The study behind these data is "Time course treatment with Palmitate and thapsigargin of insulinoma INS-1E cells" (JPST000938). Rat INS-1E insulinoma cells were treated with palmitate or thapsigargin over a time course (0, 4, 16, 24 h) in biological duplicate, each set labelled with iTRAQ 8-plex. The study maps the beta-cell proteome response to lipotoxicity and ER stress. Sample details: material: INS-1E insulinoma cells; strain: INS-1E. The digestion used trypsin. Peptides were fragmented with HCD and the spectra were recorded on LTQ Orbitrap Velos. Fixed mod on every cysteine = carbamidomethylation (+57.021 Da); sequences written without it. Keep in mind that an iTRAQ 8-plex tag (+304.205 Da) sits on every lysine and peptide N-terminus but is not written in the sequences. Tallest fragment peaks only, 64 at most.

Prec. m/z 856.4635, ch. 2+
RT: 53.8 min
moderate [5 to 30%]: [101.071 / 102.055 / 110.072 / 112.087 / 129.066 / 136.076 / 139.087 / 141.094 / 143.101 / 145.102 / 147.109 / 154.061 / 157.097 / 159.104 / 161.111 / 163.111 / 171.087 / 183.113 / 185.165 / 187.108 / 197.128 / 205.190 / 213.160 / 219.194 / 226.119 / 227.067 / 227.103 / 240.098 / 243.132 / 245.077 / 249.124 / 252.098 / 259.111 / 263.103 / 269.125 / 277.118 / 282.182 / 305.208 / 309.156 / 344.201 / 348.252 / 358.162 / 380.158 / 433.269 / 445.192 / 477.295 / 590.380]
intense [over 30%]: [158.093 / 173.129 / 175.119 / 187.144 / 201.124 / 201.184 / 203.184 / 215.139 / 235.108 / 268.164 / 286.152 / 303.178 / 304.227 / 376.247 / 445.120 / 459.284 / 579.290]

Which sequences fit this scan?
ATIVSLEDFEQR
Certainty: 0.99
Alternatives: none in contention

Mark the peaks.
175.12 y(1) | 303.18 y(2) | 579.29 y(4) | 376.25 b(1) | 477.30 b(2) | 590.38 b(3) | 158.09 y(1)-NH3 | 286.15 y(2)-NH3 | 459.28 b(2)-H2O | 348.25 a(1) | 358.16 internal LED | 445.19 internal SLED | 101.07 Imm-Q | 102.06 Imm-E | 112.09 Imm-R-NH3 | 305.21 whole tag

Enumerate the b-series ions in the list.
b1, b2 and b3.

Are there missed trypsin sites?
None were missed.

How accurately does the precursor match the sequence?
The theoretical m/z is 856.4620, which gives an error of +1.7 ppm.

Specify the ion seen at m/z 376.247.
The peak at m/z 376.247 is the ion b(1), which here means the first residue (A), charge 1+.